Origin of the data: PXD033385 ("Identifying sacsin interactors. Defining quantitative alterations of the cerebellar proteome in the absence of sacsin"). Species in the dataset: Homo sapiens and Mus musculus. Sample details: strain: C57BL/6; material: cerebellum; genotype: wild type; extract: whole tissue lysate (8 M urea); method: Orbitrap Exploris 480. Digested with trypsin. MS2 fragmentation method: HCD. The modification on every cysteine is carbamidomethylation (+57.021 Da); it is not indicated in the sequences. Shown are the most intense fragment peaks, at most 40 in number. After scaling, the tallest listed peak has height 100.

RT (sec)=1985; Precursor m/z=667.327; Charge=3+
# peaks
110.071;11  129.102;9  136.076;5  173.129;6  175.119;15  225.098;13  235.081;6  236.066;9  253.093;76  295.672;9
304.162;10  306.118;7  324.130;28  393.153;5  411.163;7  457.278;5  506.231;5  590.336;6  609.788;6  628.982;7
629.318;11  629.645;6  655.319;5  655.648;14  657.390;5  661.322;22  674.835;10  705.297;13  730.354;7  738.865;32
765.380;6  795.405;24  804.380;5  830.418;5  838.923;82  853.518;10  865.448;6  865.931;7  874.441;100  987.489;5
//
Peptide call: DHASIQMNVAEVDRTTGR
Posterior probability: 0.90
Other possibilities: none
Calculated monoisotopic mass: 1998.9541 Da; Matched intensity: 80%; Backbone bonds with an ion: 8 of 17; Neutral mass: 1998.959 Da; Order taken from the database: M7-D13, R14-G17
Assignments: 175.119 [y1 +R] | 590.336 [y5] | 295.672 [y5++] | 674.835 [y12++] | 738.865 [y13++ +Q] | 795.405 [y14++ +I] | 838.923 [y15++ +S] | 874.441 [y16++ +A] | 628.982 [y17+++ +H] | 253.093 [b2 +DH] | 324.130 [b3 +A] | 411.163 [b4 +S] | 987.489 [y9-NH3] | 730.354 [y13-NH3++] | 865.931 [y16-NH3++] | 235.081 [b2-H2O] | 306.118 [b3-H2O] | 393.153 [b4-H2O] | 506.231 [b5-H2O] | 225.098 [a2] | 661.322 [p-H2O+++] | 110.071 [H immonium] | 629.318 [y17+++ isotope]